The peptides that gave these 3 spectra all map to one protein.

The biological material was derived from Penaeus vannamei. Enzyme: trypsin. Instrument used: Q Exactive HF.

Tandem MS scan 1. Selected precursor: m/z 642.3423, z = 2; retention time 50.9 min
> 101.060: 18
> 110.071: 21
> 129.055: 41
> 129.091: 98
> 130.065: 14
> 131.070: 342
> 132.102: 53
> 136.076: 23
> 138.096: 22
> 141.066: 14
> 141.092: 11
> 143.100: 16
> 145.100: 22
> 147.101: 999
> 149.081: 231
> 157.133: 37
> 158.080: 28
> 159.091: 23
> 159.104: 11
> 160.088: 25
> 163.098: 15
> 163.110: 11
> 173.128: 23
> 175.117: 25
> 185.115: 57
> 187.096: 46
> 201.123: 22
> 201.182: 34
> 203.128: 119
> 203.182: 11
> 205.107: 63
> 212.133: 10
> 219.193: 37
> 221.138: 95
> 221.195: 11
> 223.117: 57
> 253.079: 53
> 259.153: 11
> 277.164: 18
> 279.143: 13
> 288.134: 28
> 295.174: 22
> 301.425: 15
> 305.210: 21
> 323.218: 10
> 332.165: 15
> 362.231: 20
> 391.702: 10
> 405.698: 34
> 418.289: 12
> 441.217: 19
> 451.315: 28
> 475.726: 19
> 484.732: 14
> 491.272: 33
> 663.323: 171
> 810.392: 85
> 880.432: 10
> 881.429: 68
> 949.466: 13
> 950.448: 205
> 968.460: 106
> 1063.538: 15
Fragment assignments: 132.102 [y(1)]; 362.231 [b(1)]; 491.272 [b(2)]; 663.323 [b(4)]; 810.392 [b(5)]; 881.429 [b(6)]; 968.460 [b(7)]; 950.448 [b(7)-H2O]; 1063.538 [b(8)-H2O]; 305.210 [tag ion]
ID: (+304.21)-GEGDFASLAI
Probability correct: 99%

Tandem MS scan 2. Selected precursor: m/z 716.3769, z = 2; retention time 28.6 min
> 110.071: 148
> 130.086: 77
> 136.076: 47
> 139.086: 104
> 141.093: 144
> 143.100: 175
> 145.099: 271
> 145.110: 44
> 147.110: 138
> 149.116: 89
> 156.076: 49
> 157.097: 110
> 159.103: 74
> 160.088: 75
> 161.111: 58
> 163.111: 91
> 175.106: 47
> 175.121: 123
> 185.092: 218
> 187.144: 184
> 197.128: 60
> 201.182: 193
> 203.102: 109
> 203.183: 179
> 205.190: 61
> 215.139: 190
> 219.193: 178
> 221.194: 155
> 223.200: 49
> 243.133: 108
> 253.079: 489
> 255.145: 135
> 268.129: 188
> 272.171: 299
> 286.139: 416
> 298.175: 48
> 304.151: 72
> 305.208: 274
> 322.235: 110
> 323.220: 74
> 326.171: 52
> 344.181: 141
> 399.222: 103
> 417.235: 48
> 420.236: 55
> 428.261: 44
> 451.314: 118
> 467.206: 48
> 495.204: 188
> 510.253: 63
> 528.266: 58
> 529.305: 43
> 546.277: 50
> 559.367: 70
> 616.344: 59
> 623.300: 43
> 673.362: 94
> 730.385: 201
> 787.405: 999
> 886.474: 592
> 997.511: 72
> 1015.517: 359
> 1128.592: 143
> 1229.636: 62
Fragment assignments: 175.121 [y(1)]; 272.171 [y(2)]; 428.261 [y(4)]; 529.305 [y(5)]; 616.344 [y(6)]; 673.362 [y(7)]; 730.385 [y(8)]; 787.405 [y(9)]; 886.474 [y(10)]; 1015.517 [y(11)]; 1128.592 [y(12)]; 1229.636 [y(13)]; 203.102 [b(2)]; 304.151 [b(3)]; 417.235 [b(4)]; 546.277 [b(5)]; 255.145 [y(2)-NH3]; 997.511 [y(11)-H2O]; 185.092 [b(2)-H2O]; 286.139 [b(3)-H2O]; 399.222 [b(4)-H2O]; 528.266 [b(5)-H2O]; 175.106 [a(2)]; 157.097 [internal VG]; 187.144 [internal TL-CO]; 197.128 [internal VP]; 215.139 [internal TL]; 243.133 [internal LE]; 326.171 [internal TLE-H2O]; 344.181 [internal TLE]
ID: TTTLEVGGGSTGVPR
Probability correct: 99%

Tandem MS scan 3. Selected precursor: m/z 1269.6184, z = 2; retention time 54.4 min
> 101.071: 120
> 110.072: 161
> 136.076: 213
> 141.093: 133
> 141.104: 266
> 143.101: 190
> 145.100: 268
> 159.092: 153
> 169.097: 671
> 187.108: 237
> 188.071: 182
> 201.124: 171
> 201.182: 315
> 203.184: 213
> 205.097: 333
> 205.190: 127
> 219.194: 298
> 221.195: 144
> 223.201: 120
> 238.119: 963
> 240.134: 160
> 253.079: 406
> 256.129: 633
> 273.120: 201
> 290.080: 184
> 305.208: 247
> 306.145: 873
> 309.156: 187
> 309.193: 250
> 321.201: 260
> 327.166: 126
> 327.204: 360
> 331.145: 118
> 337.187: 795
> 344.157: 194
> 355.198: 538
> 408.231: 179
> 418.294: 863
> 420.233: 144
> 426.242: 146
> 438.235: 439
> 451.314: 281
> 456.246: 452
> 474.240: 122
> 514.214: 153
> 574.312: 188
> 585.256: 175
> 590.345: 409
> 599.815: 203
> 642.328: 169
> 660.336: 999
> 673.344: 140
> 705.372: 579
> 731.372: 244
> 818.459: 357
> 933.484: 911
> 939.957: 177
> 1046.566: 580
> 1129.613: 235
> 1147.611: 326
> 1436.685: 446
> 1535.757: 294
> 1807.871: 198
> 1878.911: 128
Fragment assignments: 205.097 [y(1)]; 306.145 [y(2)]; 660.336 [y(6)]; 731.372 [y(7)]; 418.294 [b(1)]; 590.345 [b(3)]; 705.372 [b(4)]; 818.459 [b(5)]; 933.484 [b(6)]; 1046.566 [b(7)]; 1147.611 [b(8)]; 1436.685 [b(10)]; 1535.757 [b(11)]; 1807.871 [b(14)]; 1878.911 [b(15)]; 474.240 [y(4)-H2O]; 642.328 [y(6)-H2O]; 1129.613 [b(8)-H2O]; 141.104 [internal AP-CO]; 169.097 [internal AP]; 187.108 [internal VS]; 201.124 [internal VT]; 238.119 [internal PAS-H2O]; 240.134 [internal APA]; 256.129 [internal PAS]; 273.120 [internal SGQ]; 290.080 [internal C(+57.02)E]; 327.166 [internal APAS]; 344.157 [internal SGQA]; 355.198 [internal PASV]; 456.246 [internal PASVT]; 101.071 [immonium Q]; 159.092 [immonium W]
ID: (+304.21)-IGDDIDLTC(+57.02)EVSGQAPASVTW
Probability correct: 99%

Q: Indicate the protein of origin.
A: Putative basement membrane-specific heparan sulfate proteoglycan core protein isoform X11 (C7M84_005268, A0A3R7SUV3).